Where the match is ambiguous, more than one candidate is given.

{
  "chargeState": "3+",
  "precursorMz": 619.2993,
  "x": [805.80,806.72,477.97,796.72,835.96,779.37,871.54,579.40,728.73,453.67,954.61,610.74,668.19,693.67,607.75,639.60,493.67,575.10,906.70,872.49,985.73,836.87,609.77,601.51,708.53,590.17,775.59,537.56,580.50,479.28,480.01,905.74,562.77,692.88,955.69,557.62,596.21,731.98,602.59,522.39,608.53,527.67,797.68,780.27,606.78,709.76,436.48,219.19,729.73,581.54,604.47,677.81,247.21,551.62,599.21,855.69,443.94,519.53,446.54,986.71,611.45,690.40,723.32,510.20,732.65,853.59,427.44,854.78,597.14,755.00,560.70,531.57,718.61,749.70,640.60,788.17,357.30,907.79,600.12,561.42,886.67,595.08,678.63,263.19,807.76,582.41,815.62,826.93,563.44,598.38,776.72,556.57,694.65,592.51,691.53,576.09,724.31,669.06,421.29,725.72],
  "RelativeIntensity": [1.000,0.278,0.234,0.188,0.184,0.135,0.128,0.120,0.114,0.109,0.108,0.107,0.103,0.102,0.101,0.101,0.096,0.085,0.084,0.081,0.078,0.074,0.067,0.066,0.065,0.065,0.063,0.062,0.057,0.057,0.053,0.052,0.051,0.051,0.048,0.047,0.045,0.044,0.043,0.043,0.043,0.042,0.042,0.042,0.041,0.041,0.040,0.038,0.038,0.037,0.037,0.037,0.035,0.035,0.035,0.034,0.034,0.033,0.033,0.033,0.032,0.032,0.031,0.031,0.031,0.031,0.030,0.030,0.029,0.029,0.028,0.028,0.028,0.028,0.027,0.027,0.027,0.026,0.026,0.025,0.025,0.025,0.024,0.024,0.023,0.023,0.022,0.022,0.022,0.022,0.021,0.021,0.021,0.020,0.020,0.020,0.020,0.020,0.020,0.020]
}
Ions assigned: y3 = 421.29, y6 = 708.53, y7 = 871.54, y14++ = 805.80, b2 = 247.21, b7 = 815.62, b8 = 886.67, b9 = 985.73, b9++ = 493.67, b10++ = 575.10, y6-H2O = 690.40, y14-H2O++ = 796.72, y5 or b5 = 579.40, y11++ or b11++ = 639.60, y12++ or b12++ = 668.19, y7 iso1 = 872.49, b9 iso1 = 986.71
Putative peptide: FVFQGVHAVYEGTMDR, 99%
Modifications: none
Formula: C84H122N22O24S
Theoretical neutral mass: 1854.8723 Da
Precursor mass error: +2.0 ppm
Matched intensity: 35%
Bond coverage: 6 of 15
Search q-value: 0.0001
Order taken from the database: F1-V2, F3-H7, E11-T13, M14-R16

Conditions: organism=Selaginella moellendorffii. The protease here was trypsin. Instrument of acquisition: Orbitrap Fusion Lumos. Fragment tolerance: 0.5 m/z.